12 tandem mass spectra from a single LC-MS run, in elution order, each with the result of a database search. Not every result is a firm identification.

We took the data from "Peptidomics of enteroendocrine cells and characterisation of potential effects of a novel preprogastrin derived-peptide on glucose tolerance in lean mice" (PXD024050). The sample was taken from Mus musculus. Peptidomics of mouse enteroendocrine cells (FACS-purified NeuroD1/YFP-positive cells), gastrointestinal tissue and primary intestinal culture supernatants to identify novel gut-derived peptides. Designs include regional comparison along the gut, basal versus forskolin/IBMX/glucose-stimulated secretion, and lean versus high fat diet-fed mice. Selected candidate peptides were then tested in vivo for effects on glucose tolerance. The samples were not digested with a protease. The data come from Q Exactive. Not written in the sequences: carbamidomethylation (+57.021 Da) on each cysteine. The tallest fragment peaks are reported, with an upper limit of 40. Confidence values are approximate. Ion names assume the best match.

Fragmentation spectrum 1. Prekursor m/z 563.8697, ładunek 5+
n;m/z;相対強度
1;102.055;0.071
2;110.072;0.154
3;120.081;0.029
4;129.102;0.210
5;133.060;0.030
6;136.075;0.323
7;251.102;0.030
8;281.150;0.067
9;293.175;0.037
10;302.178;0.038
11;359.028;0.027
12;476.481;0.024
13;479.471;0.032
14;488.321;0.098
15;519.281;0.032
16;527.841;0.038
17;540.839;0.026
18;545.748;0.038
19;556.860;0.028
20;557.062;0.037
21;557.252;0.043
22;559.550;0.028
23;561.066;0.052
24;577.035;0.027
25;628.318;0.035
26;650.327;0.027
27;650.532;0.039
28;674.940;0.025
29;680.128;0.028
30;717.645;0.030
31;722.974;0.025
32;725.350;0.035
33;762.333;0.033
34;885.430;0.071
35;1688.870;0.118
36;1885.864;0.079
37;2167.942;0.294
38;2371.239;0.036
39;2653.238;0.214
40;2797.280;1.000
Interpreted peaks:
E immonium 102.055
H immonium 110.072
b2++ 129.102
Y immonium 136.075
y2+ 281.150
b13++ 725.350
y7+ 885.430
y19+ 2167.942
Proposed peptide: KKIYDGGARTEDDEQSHPTKYDYV
Confidence: about even
Observed mass: 2814.312 Da

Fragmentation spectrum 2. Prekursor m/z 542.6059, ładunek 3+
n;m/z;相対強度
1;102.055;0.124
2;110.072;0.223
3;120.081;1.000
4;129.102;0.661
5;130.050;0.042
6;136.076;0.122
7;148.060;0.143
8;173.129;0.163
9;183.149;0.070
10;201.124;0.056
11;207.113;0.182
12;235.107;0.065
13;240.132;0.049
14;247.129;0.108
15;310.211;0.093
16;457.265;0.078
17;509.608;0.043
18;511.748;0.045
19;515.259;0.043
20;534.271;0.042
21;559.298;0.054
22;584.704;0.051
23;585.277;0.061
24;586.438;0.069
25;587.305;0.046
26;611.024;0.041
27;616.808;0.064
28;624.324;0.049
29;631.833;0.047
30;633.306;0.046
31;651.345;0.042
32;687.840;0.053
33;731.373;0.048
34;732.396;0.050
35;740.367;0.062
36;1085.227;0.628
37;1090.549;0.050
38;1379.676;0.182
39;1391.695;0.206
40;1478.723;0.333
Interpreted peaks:
E immonium 102.055
H immonium 110.072
F immonium 120.081
y1-H2O+ 130.050
y1+ 148.060
a2+ 207.113
b2+ 235.107
y2+ 247.129
int(PLV) 310.211
y4+ 457.265
b11++ 585.277
y12++ 631.833
y13-NH3++ 687.840
b13+ 1379.676
y13+ 1391.695
Proposed peptide: FSEGAQANRHAPLVE
Confidence: highly likely
PTMs: none
Chemical formula: C70H108N22O23
Monoisotopic mass: 1624.7958 Da
Error: +0.1 ppm
Bond coverage: 5 of 14
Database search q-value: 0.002
Observed mass: 1624.796 Da
Residues the ladder does not order: F1-S2, G4-A11, P12-L13

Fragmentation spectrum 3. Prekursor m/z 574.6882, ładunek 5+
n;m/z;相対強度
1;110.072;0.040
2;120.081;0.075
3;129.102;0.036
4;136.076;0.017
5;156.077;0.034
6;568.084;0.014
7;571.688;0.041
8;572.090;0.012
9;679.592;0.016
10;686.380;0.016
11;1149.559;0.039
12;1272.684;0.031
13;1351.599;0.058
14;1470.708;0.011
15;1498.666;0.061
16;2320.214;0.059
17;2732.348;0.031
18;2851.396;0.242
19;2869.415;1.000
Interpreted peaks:
H immonium 110.072
F immonium 120.081
y1+ 156.077
y11++ 686.380
y10+ 1272.684
b12+ 1351.599
b13+ 1498.666
y19+ 2320.214
p+ 2869.415
Proposed peptide: FATDDRREGMTAFVEKRKANFKDH
Confidence: about even
Observed mass: 2868.405 Da

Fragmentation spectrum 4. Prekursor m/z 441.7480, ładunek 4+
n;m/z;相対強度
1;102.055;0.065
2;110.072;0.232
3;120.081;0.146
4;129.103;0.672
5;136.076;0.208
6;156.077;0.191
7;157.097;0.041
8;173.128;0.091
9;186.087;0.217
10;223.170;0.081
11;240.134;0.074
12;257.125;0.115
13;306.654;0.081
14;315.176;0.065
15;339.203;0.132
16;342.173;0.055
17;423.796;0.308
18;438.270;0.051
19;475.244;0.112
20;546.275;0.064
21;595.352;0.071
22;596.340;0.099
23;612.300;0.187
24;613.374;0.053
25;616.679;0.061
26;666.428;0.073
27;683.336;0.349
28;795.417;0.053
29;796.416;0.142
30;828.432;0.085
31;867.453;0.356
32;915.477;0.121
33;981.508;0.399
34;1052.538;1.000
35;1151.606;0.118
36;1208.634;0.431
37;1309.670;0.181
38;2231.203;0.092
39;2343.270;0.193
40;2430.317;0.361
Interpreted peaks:
H immonium 110.072
int(GV-CO) 129.103
Y immonium 136.076
y1+ 156.077
int(GV) 157.097
int(AN) 186.087
b2-NH3+ 240.134
int(ANA) 257.125
y4++ 306.654
b3-NH3+ 339.203
y5++ 342.173
b4-NH3+ 438.270
y3+ 475.244
b6-H2O+ 595.352
b6-NH3+ 596.340
y4+ 612.300
b6+ 613.374
y5+ 683.336
y6+ 796.416
y7+ 867.453
y8+ 981.508
y9+ 1052.538
y10+ 1151.606
y11+ 1208.634
y12+ 1309.670
Proposed peptide: QKVVTGVANALAHRYH
Confidence: almost certain
PTMs: none
Chemical formula: C78H126N26O21
Monoisotopic mass: 1762.9591 Da
Error: +2.2 ppm
Bond coverage: 11 of 15
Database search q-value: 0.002
Observed mass: 1762.963 Da
Residues the ladder does not order: Q1-V4, R14-Y15

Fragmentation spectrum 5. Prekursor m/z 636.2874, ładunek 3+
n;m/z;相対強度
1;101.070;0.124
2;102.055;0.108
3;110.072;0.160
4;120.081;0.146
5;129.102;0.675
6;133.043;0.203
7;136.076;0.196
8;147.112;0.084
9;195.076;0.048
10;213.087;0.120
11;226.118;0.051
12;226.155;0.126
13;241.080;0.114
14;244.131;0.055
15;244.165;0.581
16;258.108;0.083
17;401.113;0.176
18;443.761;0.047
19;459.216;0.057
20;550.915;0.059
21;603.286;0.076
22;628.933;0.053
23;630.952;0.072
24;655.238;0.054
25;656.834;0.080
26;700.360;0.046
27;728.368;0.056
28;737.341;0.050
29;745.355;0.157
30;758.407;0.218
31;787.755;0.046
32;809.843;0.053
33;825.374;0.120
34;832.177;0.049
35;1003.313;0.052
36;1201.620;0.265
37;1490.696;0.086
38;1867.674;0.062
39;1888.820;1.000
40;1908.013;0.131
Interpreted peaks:
a1+ 101.070
E immonium 102.055
y1-H2O+ 129.102
C(cam) immonium 133.043
y1+ 147.112
y2-H2O+ 226.155
b2-NH3+ 241.080
y2+ 244.165
b2+ 258.108
b3-NH3+ 401.113
y8++ 443.761
y12-NH3++ 656.834
y13++ 745.355
y14++ 825.374
b8-H2O+ 1003.313
y11+ 1201.620
Proposed peptide: QECCQAEDKGACLLPK
Confidence: highly likely
PTMs: only the fixed ones
Chemical formula: C76H127N23O28S3
Monoisotopic mass: 1905.8383 Da
Error: +1.1 ppm
Bond coverage: 6 of 15
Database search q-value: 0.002
Observed mass: 1905.840 Da
Residues the ladder does not order: Q1-E2, C4-Q5, A6-D8, K9-L14

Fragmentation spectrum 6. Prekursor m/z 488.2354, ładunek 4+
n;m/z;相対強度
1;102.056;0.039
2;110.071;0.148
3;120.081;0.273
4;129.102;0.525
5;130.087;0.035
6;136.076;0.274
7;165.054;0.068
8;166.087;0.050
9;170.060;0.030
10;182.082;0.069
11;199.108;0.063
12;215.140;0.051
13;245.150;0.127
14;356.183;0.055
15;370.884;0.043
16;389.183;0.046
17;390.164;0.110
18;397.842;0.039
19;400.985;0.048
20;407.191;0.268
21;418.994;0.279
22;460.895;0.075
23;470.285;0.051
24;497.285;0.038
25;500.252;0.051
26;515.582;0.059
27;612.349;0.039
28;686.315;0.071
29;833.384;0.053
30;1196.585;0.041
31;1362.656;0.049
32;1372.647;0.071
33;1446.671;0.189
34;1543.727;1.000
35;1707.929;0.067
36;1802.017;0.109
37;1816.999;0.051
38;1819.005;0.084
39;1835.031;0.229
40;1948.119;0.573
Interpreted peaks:
H immonium 110.071
F immonium 120.081
Y immonium 136.076
y1+ 182.082
b3-H2O+ 389.183
b3-NH3+ 390.164
b3+ 407.191
y6+ 686.315
y7+ 833.384
y11-NH3+ 1372.647
y12+ 1446.671
y13+ 1543.727
Proposed peptide: KYDPGQKYHFGKFGDY
Confidence: highly likely
PTMs: none
Chemical formula: C93H124N22O25
Monoisotopic mass: 1948.9108 Da
Error: +0.9 ppm
Bond coverage: 5 of 15
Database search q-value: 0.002
Observed mass: 1948.912 Da
Residues the ladder does not order: K1-D3, G5-H9, G11-D15

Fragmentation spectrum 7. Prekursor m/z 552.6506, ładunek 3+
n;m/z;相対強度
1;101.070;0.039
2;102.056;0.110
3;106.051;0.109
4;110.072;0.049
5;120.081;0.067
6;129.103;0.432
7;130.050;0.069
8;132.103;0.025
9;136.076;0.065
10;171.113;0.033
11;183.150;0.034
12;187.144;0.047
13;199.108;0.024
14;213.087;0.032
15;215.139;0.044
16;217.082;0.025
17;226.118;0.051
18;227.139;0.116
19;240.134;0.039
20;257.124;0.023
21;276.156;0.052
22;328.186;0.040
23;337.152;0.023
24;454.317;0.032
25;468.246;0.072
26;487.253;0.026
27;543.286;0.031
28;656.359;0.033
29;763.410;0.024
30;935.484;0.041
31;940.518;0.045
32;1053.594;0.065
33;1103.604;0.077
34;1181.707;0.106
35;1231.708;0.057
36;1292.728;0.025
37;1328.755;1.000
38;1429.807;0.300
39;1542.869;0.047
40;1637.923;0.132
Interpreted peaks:
Q immonium 101.070
E immonium 102.056
y1-H2O+ 130.050
int(TP-CO) 171.113
int(LT-CO) 187.144
int(TP) 199.108
int(LT) 215.139
b2+ 227.139
y2+ 276.156
b3+ 328.186
y11-NH3++ 656.359
y10+ 1231.708
y11+ 1328.755
y12+ 1429.807
y13+ 1542.869
Proposed peptide: (ac)-ALTPELSRQTKLKE
Confidence: highly likely
PTMs: acetylation on the N-terminus
Chemical formula: C72H126N20O24
Monoisotopic mass: 1654.9254 Da
Error: +2.8 ppm
Bond coverage: 5 of 13
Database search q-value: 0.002
Observed mass: 1654.930 Da
Residues the ladder does not order: E5-L12, K13-E14

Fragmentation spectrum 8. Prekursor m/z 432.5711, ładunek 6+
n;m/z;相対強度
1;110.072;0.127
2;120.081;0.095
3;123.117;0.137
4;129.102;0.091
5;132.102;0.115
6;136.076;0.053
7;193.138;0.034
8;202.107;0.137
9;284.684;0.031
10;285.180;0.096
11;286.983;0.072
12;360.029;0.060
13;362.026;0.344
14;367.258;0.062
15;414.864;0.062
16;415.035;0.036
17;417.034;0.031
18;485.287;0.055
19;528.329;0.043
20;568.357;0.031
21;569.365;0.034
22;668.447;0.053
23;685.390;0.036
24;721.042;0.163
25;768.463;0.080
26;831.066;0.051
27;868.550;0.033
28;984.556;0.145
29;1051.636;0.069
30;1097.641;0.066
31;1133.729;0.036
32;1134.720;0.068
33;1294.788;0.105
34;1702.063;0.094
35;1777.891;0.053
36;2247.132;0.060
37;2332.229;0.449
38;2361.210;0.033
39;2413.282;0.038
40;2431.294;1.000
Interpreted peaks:
H immonium 110.072
F immonium 120.081
y1+ 132.102
b15+ 1777.891
b19+ 2247.132
Proposed peptide: HKSEIAHRFKDLGEEHFKGLVL
Confidence: about even
Observed mass: 2589.383 Da

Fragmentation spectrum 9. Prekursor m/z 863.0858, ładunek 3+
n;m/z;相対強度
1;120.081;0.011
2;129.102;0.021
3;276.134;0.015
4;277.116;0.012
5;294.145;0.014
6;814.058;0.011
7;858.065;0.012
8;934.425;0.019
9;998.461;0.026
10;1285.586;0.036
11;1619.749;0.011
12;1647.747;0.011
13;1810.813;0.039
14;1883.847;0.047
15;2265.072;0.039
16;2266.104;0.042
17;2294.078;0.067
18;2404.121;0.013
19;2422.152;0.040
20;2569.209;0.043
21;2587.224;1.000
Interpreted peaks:
F immonium 120.081
y2-H2O+ 276.134
y2-NH3+ 277.116
y2+ 294.145
b17++ 934.425
b18++ 998.461
b12+ 1285.586
a15+ 1619.749
b15+ 1647.747
b16+ 1810.813
a21+ 2266.104
b21+ 2294.078
b22-H2O+ 2404.121
b22+ 2422.152
p+ 2587.224
Proposed peptide: SFTGSRSSFRGDTNFYGKQGIQF
Confidence: highly likely
PTMs: none
Chemical formula: C115H167N33O36
Monoisotopic mass: 2586.2251 Da
Error: +4.0 ppm
Bond coverage: 7 of 22
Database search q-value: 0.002
Observed mass: 2586.236 Da
Residues the ladder does not order: S1-D12, T13-F15, Q19-I21

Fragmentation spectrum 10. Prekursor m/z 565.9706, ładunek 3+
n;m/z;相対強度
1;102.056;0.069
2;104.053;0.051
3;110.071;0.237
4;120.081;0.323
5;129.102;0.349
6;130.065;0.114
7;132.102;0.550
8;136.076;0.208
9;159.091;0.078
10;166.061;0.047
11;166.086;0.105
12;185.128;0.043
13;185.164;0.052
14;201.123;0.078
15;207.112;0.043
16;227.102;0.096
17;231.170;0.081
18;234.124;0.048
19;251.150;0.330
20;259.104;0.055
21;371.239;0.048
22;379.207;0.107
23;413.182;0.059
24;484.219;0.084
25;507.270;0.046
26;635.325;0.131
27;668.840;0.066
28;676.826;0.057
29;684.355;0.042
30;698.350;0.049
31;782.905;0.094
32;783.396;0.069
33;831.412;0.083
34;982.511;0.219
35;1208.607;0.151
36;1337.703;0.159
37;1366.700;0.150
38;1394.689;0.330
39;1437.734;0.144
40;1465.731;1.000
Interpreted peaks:
E immonium 102.056
H immonium 110.071
y1+ 132.102
W immonium 159.091
int(PE) 227.102
y2+ 231.170
b2+ 251.150
b3+ 379.207
int(PEW) 413.182
int(PEWA) 484.219
b4+ 507.270
b5+ 635.325
b13++ 782.905
y13-NH3++ 783.396
b8+ 982.511
b10+ 1208.607
a11+ 1366.700
b11+ 1394.689
a12+ 1437.734
b12+ 1465.731
Proposed peptide: LHQQQPLHPEWAVL
Confidence: almost certain
PTMs: none
Chemical formula: C79H118N22O20
Monoisotopic mass: 1694.8893 Da
Error: +0.4 ppm
Bond coverage: 9 of 13
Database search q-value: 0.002
Observed mass: 1694.890 Da
Residues the ladder does not order: L1-H2, P6-H8, P9-E10

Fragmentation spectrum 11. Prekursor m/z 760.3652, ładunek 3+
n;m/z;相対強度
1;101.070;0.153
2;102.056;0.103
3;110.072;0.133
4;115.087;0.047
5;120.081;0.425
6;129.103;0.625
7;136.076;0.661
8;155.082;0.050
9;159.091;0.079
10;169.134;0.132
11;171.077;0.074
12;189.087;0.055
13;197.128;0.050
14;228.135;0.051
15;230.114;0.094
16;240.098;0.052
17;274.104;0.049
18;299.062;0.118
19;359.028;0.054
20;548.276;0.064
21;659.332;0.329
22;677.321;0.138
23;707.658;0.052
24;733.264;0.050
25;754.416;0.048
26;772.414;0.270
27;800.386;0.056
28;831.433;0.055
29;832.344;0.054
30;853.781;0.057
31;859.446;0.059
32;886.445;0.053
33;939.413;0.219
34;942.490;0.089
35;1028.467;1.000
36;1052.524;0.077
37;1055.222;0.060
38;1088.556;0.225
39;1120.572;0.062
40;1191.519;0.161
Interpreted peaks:
Q immonium 101.070
E immonium 102.056
H immonium 110.072
F immonium 120.081
Y immonium 136.076
int(PV-CO) 169.134
int(ST-H2O) 171.077
int(ST) 189.087
int(PV) 197.128
b5-H2O++ 228.135
int(TQ) 230.114
int(SDA) 274.104
b7+ 659.332
int(PVVDHE) 677.321
b8-H2O+ 754.416
b8+ 772.414
y7+ 832.344
b9+ 859.446
b10-H2O+ 942.490
y9+ 1028.467
b11+ 1088.556
y10+ 1191.519
Proposed peptide: SAKVSDAISTQYPVVDHEFDA
Confidence: highly likely
PTMs: none
Chemical formula: C100H151N25O36
Monoisotopic mass: 2278.0754 Da
Error: -0.7 ppm
Bond coverage: 6 of 20
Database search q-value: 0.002
Observed mass: 2278.074 Da
Residues the ladder does not order: S1-A7, T10-Q11, P13-V14, V15-A21

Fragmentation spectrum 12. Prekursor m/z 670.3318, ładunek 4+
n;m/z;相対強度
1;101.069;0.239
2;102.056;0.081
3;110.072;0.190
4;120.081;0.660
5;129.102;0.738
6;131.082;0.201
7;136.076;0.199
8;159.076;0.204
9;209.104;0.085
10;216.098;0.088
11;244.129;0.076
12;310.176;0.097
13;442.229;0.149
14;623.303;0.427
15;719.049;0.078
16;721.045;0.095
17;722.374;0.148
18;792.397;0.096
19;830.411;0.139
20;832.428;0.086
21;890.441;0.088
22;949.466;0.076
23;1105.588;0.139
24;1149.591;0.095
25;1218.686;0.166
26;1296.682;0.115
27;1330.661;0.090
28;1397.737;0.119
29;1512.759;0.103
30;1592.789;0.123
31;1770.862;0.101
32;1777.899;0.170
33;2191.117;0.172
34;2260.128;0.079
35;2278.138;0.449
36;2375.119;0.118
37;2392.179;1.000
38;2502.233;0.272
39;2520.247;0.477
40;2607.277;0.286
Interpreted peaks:
E immonium 102.056
F immonium 120.081
a2+ 131.082
Y immonium 136.076
b2+ 159.076
int(SQ) 216.098
int(DK) 244.129
y2+ 310.176
int(PTDK) 442.229
y5+ 623.303
y6+ 722.374
y14++ 830.411
b8+ 890.441
y11+ 1296.682
y12+ 1397.737
y13+ 1512.759
y15-H2O+ 1770.862
y18+ 2191.117
y19-H2O+ 2260.128
y19+ 2278.138
y20+ 2392.179
y21-H2O+ 2502.233
y21+ 2520.247
y22+ 2607.277
Proposed peptide: ASQNSFRVEFDTFGELKVPTDKY
Confidence: almost certain
PTMs: none
Chemical formula: C121H180N30O39
Monoisotopic mass: 2677.3024 Da
Error: -1.6 ppm
Bond coverage: 13 of 22
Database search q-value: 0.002
Observed mass: 2677.298 Da
Residues the ladder does not order: F6-V8, F13-K17, P19-D21, K22-Y23